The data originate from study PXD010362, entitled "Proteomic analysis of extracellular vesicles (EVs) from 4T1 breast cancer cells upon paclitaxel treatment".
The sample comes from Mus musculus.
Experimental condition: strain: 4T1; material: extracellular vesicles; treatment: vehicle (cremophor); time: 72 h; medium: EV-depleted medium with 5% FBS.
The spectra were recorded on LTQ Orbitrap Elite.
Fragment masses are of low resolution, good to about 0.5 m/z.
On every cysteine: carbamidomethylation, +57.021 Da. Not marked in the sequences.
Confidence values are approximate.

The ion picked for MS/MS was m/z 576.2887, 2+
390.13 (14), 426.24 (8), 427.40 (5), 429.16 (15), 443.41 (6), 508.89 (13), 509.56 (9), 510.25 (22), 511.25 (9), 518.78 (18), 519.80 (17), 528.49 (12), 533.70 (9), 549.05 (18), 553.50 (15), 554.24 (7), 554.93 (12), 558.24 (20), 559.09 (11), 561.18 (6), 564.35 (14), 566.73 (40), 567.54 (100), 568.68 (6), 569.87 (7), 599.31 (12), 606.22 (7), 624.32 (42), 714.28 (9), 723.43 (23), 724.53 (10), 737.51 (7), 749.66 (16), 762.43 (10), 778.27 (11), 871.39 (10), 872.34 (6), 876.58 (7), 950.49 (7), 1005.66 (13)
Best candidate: no peptide assigned
Precursor neutral mass: 1150.563 Da